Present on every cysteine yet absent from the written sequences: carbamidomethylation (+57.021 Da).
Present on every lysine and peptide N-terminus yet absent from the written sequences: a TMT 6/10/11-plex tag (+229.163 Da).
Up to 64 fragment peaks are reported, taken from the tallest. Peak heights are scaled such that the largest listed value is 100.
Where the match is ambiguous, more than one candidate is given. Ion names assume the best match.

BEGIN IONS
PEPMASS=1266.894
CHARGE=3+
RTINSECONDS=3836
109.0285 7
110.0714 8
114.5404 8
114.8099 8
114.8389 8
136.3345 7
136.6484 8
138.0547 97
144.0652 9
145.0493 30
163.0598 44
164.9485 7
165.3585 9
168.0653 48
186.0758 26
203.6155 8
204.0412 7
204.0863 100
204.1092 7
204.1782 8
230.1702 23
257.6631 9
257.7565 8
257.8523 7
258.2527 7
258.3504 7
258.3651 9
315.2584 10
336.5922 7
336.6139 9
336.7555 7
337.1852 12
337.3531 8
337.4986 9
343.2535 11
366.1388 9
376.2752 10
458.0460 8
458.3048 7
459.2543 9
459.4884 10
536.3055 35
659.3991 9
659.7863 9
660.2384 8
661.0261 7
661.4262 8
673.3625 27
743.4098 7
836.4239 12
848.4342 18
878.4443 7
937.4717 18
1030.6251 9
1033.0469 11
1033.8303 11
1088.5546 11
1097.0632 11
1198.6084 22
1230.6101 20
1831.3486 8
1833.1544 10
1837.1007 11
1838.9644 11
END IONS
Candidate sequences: unassigned
Neutral mass: 3797.660 Da

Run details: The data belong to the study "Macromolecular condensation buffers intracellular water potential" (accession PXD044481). Sampled organism(s): Mus musculus. Conditions of this sample: material: primary lung fibroblasts; tmt channels: control, hypoosmotic, hyperosmotic, low temperature, high temperature (duplicates) mixed in one run. Enzyme used for proteolysis: trypsin. Data were collected with HCD fragmentation on Q Exactive.